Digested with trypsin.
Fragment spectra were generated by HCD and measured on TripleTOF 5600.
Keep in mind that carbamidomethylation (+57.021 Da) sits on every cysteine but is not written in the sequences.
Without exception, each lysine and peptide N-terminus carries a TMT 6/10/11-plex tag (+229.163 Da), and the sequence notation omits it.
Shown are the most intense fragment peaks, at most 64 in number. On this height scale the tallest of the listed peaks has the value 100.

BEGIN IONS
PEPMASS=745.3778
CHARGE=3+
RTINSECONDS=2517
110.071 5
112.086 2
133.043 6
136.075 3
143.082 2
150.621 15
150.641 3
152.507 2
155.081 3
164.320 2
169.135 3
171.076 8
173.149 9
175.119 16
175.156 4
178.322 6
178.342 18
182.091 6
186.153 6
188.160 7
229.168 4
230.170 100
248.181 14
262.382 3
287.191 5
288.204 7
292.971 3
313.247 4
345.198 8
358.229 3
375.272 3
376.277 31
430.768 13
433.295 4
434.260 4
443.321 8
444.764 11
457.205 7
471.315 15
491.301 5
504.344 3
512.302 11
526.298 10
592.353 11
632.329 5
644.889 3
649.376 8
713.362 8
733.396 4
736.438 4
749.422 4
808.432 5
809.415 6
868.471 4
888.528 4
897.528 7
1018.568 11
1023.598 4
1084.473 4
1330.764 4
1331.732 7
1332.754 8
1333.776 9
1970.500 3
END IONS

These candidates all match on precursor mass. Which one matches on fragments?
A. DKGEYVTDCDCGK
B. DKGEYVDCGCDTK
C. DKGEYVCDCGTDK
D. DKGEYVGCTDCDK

C, sequence DKGEYVCDCGTDK. Matched b and y ion counts: 7 for A, 9 for B, 11 for C and 7 for D.

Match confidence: good
Peaks accounted for:
* 376.28 = y1
* 491.30 = y2
* 592.35 = y3
* 649.38 = y4
* 809.42 = y5
* 1084.47 = y7
* 345.20 = b1
* 888.53 = b4
* 444.76 = b4 2+
* 526.30 = b5 2+
* 713.36 = b8 2+
* 133.04 = immonium C(cam)
* 136.08 = immonium Y
* 230.17 = intact tag